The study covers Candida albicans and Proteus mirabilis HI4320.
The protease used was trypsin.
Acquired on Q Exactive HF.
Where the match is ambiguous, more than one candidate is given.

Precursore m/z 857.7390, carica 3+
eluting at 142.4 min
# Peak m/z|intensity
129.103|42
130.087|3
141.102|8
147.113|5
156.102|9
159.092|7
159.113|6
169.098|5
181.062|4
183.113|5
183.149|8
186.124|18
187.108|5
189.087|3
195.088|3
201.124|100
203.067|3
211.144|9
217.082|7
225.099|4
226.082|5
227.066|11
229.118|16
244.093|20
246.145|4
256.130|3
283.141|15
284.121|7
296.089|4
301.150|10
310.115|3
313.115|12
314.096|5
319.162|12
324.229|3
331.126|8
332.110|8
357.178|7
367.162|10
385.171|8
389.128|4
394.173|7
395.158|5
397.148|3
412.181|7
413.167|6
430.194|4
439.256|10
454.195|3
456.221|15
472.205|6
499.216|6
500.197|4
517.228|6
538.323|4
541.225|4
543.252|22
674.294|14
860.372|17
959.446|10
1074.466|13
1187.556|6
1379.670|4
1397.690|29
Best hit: DIQDSVSEDGKPLLDVWMSHGDK
Confidence in the match: very strong
Not ruled out: -
Mods: none | Calculated monoisotopic mass: 2570.1959 Da | Share of listed intensity explained: 78% | Cleavages seen: 13 of 22 | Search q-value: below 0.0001 | Protein match: GMP synthase [glutamine-hydrolyzing] (guaA, B4EY59) | Protein positions: 124-146 | Organism: Proteus mirabilis | Observed mass: 2570.195 Da | Order not fixed by the main ion series: D1-I2, S5-K11, P12-L13, G21-D22
Matched peaks: 201.124 -> a(2)+ | 129.103 -> y(1)-H2O+ | 1397.690 -> y(12)+ | 543.252 -> y(5)+ | 244.093 -> int(QD) | 186.124 -> int(GK) | 860.372 -> y(7)+ | 229.118 -> b(2)+ | 456.221 -> y(4)+ | 674.294 -> y(6)+ | 1074.466 -> y(9)+ | 319.162 -> y(3)+ | 313.115 -> int(QDS-H2O) | 959.446 -> y(8)+ | 439.256 -> int(PLLD) | 301.150 -> y(3)-H2O+ | 211.144 -> int(PL) | 183.149 -> int(PL-CO) | 331.126 -> int(QDS) | 332.110 -> int(SED) | 357.178 -> b(3)+ | 159.092 -> imm W | 217.082 -> int(SE) | 1187.556 -> y(10)+ | 472.205 -> b(4)+ | 159.113 -> int(SV-CO) | 147.113 -> y(1)+ | 187.108 -> int(SV) | 169.098 -> int(SV-H2O) | 389.128 -> int(SEDG) | 538.323 -> int(PLLDV) | 541.225 -> b(5)-H2O+ | 430.194 -> int(QDSV) | 225.099 -> int(SH) | 1379.670 -> y(12)-H2O+ | 189.087 -> int(SE-CO) | 324.229 -> int(PLL) | 310.115 -> int(HGD) | 195.088 -> int(HG) | 454.195 -> b(4)-H2O+ | 203.067 -> int(DS) | 130.087 -> y(1)-NH3+ | 397.148 -> int(SHGD)